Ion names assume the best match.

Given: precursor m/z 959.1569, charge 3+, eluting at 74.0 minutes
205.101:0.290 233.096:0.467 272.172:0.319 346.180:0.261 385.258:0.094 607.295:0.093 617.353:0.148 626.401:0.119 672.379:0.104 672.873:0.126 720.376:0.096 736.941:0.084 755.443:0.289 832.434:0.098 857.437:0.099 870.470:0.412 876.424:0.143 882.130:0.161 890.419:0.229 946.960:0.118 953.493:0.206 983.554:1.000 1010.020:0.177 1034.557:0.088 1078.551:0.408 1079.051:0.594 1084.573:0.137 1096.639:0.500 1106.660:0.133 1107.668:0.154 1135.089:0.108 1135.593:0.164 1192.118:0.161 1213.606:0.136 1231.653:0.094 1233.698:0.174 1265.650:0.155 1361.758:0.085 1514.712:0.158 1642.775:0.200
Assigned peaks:
* 205.101 = a(2)
* 233.096 = b(2)
* 272.172 = y(2)
* 346.180 = b(3)
* 385.258 = y(3)
* 607.295 = b(5)
* 617.353 = y(10)++
* 626.401 = y(5)
* 672.379 = y(11)-H2O++
* 672.873 = y(11)-NH3++
* 720.376 = b(6)
* 755.443 = y(6)
* 857.437 = b(7)
* 870.470 = y(7)
* 890.419 = b(14)++
* 946.960 = b(15)++
* 983.554 = y(8)
* 1010.020 = y(16)++
* 1078.551 = y(17)++
* 1079.051 = y(17)++ isotope
* 1084.573 = b(9)
* 1096.639 = y(9)
* 1135.089 = y(18)++
* 1135.593 = y(18)++ isotope
* 1192.118 = y(19)++
* 1213.606 = b(10)
* 1233.698 = y(10)
* 1265.650 = y(20)++
* 1361.758 = y(11)
* 1514.712 = b(12)
* 1642.775 = b(13)
Potential peptides:
  TMLFNIHNLEWDQHILDELQIPR (near certain)
Mods: none
Molecular formula: C130H199N35O37S
Theoretical neutral mass: 2874.4487 Da
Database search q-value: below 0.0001
Source protein: Glycerol kinase (glpK, Q7MYB6)
Residues: 191-213
Taxon: Photorhabdus laumondii
Residues the ladder does not order: T1-M2, N8-L9, W11-D12, L19-Q20, P22-R23

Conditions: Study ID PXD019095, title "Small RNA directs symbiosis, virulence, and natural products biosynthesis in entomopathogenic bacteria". This one is from Photorhabdus laumondii. Proteolysis: trypsin. These spectra were measured on Q Exactive.